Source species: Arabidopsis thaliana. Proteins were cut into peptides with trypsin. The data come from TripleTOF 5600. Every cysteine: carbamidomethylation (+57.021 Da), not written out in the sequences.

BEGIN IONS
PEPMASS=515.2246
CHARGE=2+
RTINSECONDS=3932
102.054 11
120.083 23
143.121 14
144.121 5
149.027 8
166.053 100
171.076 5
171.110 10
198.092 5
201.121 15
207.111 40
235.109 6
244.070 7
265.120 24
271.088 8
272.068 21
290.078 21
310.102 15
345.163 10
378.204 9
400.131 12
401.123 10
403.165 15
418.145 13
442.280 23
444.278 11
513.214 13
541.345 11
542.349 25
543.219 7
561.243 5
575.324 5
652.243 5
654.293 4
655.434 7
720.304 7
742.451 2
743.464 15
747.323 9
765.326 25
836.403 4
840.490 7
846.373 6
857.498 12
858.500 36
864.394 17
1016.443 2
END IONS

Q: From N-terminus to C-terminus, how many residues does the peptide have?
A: 8 residues in total.

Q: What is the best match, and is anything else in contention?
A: SFQCELVM[Oxidation] (very likely)

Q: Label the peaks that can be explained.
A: y1+ (166.053) | a2+ (207.111) | b6+ (765.326) | y2+ (265.120) | immonium F (120.083) | b7+ (864.394) | internal-CEL (403.165) | immonium E (102.054) | b6-H2O+ (747.323) | y3+ (378.204) | b2+ (235.109) | b7-H2O+ (846.373) | b5+ (652.243) | a7+ (836.403)

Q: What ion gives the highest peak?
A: The ion y1+ accounts for m/z 166.053: the last residue (M), charge 1+.